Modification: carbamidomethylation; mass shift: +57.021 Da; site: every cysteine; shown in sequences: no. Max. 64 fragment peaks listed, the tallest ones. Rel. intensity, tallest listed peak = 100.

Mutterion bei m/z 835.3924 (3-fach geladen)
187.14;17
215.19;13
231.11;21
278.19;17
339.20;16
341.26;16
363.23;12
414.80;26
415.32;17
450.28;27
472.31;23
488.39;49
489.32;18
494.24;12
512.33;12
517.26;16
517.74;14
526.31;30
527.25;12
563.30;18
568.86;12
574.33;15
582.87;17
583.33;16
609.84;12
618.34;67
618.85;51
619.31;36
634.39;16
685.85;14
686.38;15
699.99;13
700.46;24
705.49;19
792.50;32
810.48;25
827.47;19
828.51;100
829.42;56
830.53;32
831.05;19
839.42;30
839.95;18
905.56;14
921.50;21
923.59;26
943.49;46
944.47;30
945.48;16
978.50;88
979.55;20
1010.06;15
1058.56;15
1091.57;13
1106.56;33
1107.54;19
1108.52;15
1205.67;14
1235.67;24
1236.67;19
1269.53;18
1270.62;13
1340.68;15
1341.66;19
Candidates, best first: {"DDANFLHHTLAYYDPNEPIMK": "very strong"}
Theoretical neutral mass: 2503.1478 Da | Precursor mass error: +3.0 ppm | Intensity explained: 43% | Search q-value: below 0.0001 | Source protein: succinate dehydrogenase (Nmar_0258, A9A326) | Residues: 534-554 | Protein's organism: Nitrosopumilus maritimus | Precursor neutral mass: 2503.155 Da
Fragment annotation:
187.14;17 "?"
215.19;13 "?"
231.11;21 "b2"
278.19;17 "y2"
339.20;16 "?"
341.26;16 "?"
363.23;12 "?"
414.80;26 "y7²⁺"
415.32;17 "?"
450.28;27 "?"
472.31;23 "y8²⁺"
488.39;49 "y4"
489.32;18 "y4 13C"
494.24;12 "?"
512.33;12 "?"
517.26;16 "?"
517.74;14 "?"
526.31;30 "b9²⁺"
527.25;12 "?"
563.30;18 "b5"
568.86;12 "?"
574.33;15 "?"
582.87;17 "b10²⁺"
583.33;16 "?"
609.84;12 "?"
618.34;67 "b11²⁺"
618.85;51 "?"
619.31;36 "?"
634.39;16 "?"
685.85;14 "?"
686.38;15 "?"
699.99;13 "b12²⁺"
700.46;24 "?"
705.49;19 "?"
792.50;32 "?"
810.48;25 "y7-H2O"
827.47;19 "?"
828.51;100 "y7"
829.42;56 "y7 13C"
830.53;32 "?"
831.05;19 "?"
839.42;30 "?"
839.95;18 "?"
905.56;14 "?"
921.50;21 "?"
923.59;26 "?"
943.49;46 "y8"
944.47;30 "?"
945.48;16 "?"
978.50;88 "?"
979.55;20 "?"
1010.06;15 "?"
1058.56;15 "?"
1091.57;13 "?"
1106.56;33 "y9"
1107.54;19 "y9 13C"
1108.52;15 "?"
1205.67;14 "?"
1235.67;24 "b11"
1236.67;19 "b11 13C"
1269.53;18 "y10"
1270.62;13 "y10 13C"
1340.68;15 "y11"
1341.66;19 "?"

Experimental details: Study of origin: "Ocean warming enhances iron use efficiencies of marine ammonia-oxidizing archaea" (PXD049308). The material is from Nitrosopumilus maritimus SCM1. Experimental condition: strain: SCM1; material: whole cells; medium: trace metal clean medium with 1 mM ammonia. The digestion used trypsin. Data acquired on Orbitrap Fusion. Fragment tolerance: 0.5 m/z.